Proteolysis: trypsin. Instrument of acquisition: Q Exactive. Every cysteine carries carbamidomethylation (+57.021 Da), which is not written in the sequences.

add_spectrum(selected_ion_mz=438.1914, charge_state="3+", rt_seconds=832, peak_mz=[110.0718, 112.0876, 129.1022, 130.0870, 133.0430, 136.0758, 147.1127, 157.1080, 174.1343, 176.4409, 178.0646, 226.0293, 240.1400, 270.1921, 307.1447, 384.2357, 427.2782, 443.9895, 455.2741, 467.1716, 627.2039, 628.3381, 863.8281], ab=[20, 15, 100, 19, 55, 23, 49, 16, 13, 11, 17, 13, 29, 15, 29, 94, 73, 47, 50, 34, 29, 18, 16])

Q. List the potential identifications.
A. RINASGSCCCK
Match confidence: 99%
Runners-up: nothing close

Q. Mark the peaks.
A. 129.1022 is y1-H2O, 384.2357 is b3, 427.2782 is a4, 133.0430 is immonium C(cam), 455.2741 is b4, 147.1127 is y1, 467.1716 is y3, 307.1447 is y2, 627.2039 is y4, 130.0870 is y1-NH3, 270.1921 is b2, 112.0876 is immonium R-NH3

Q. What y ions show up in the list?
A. y1, y2, y3 and y4.